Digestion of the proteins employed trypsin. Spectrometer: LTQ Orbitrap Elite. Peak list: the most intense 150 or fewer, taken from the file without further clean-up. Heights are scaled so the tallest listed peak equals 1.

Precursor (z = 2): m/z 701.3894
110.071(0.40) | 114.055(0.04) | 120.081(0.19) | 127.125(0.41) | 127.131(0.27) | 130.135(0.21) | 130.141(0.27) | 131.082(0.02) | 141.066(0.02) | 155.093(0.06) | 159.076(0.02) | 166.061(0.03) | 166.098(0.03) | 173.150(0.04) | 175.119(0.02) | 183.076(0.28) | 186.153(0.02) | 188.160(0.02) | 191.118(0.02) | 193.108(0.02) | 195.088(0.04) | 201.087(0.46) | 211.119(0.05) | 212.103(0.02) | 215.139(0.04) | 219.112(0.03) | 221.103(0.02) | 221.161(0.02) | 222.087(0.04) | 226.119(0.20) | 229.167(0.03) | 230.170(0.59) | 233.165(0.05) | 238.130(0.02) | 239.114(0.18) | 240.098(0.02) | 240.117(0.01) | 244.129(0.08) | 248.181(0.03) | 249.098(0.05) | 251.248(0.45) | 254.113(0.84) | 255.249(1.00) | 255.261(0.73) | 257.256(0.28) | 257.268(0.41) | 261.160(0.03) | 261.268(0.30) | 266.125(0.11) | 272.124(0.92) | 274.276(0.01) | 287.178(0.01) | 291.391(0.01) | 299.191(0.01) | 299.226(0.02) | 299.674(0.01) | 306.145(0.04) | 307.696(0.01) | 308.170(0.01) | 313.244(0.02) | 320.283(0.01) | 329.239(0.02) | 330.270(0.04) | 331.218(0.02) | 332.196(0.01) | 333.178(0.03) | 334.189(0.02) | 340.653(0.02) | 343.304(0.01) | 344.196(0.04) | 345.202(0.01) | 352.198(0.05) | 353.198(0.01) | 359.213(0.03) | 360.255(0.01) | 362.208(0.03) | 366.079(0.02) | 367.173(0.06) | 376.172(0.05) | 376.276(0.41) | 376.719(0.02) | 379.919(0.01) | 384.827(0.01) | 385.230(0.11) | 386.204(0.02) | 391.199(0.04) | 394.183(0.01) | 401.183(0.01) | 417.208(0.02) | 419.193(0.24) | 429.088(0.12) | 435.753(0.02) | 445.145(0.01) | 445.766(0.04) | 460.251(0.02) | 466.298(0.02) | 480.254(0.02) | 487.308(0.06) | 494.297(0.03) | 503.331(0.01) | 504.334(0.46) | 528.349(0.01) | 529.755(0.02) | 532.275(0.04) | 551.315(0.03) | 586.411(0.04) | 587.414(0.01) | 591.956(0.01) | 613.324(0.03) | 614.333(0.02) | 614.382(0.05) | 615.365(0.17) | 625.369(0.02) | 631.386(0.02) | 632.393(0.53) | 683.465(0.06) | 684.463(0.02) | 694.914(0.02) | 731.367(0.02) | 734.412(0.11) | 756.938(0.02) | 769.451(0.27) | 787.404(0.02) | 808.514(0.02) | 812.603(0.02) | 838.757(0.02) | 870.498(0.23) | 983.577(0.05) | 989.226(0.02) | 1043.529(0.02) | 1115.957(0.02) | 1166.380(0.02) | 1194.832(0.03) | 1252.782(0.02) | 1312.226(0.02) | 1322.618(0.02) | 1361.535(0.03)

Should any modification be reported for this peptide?
Yes, the peptide is modified: acetylation on the N-terminus and a TMT 6/10/11-plex tag on K10.

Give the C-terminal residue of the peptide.
Lysine, written K.

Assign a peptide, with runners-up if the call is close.
* [+42.0106]-ASAFLTHQQK[+229.1629]	99%

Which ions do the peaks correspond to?
- H immonium, 110.071
- b1, 114.055
- F immonium, 120.081
- reporter ion, 127.125
- reporter ion, 127.131
- reporter ion, 130.135
- reporter ion, 130.141
- internal-SA-CO, 131.082
- internal-SA-H2O, 141.066
- internal-SA, 159.076
- b2-H2O, 183.076
- internal-AF-CO, 191.118
- b2, 201.087
- internal-TH-CO, 211.119
- internal-LT, 215.139
- internal-AF, 219.112
- internal-TH-H2O, 221.103
- tag ion, 230.170
- internal-FL-CO, 233.165
- internal-HQ-CO, 238.130
- internal-TH, 239.114
- internal-TH isotope, 240.117
- a3, 244.129
- b3-H2O, 254.113
- internal-FL, 261.160
- internal-HQ, 266.125
- b3, 272.124
- internal-SAF, 306.145
- internal-AFL, 332.196
- internal-LTH-H2O, 334.189
- internal-FLT-H2O, 344.196
- internal-FLT-H2O isotope, 345.202
- internal-LTH, 352.198
- internal-LTH isotope, 353.198
- internal-FLT, 362.208
- internal-THQ, 367.173
- y1, 376.276
- a4, 391.199
- internal-HQQ, 394.183
- b4-H2O, 401.183
- b4, 419.193
- y5++, 435.753
- internal-LTHQ, 480.254
- y2-NH3, 487.308
- y2, 504.334
- b5, 532.275
- y3-H2O, 614.382
- y3-NH3, 615.365
- y3, 632.393
- y4, 769.451
- y5, 870.498
- y6, 983.577

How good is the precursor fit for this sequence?
Compared with the calculated m/z (701.3880), the error amounts to +2.0 ppm.

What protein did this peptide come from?
NADH dehydrogenase [ubiquinone] 1 beta subcomplex subunit 9 (A0A3Q2C9K6), residues 2 to 11.

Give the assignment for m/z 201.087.
Ion b2 is the peak at m/z 201.087: the first 2 residues (AS), charge 1+.